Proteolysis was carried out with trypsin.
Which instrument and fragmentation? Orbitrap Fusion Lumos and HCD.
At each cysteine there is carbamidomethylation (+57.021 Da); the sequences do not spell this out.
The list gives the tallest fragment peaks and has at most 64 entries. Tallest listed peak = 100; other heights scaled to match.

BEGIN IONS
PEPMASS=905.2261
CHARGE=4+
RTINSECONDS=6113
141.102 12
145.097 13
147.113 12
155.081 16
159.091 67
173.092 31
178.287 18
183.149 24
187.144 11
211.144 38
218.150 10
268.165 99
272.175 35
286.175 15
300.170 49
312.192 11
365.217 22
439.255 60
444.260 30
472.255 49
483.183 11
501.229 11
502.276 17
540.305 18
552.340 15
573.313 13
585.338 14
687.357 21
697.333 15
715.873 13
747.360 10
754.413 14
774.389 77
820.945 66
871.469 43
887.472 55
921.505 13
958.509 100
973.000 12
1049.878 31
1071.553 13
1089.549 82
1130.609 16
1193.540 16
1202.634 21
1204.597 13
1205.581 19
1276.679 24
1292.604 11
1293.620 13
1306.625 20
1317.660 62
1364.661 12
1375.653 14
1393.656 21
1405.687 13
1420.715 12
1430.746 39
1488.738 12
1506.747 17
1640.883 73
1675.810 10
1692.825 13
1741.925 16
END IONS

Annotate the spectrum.
147.113 y1, 218.150 y2, 365.217 y3, 502.276 y4, 573.313 y5, 687.357 y6, 774.389 y7, 887.472 y8, 958.509 y9, 1089.549 y10, 1202.634 y11, 1317.660 y12, 1430.746 y13, 715.873 y13(2+), 1640.883 y15, 820.945 y15(2+), 1741.925 y16, 871.469 y16(2+), 173.092 b2, 286.175 b3, 472.255 b4, 585.338 b5, 155.081 b2-H2O, 268.165 b3-H2O, 145.097 a2, 444.260 a4, 183.149 int(PL-CO), 211.144 int(PL), 272.175 int(LW-CO), 300.170 int(LW), 312.192 int(TPI), 439.255 int(PIID), 483.183 int(SEEH), 552.340 int(PIIDL), 159.091 W immonium

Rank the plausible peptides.
  ATLWLSEEHPLSLGDQVTPIIDLMAISNAHFAK (confident)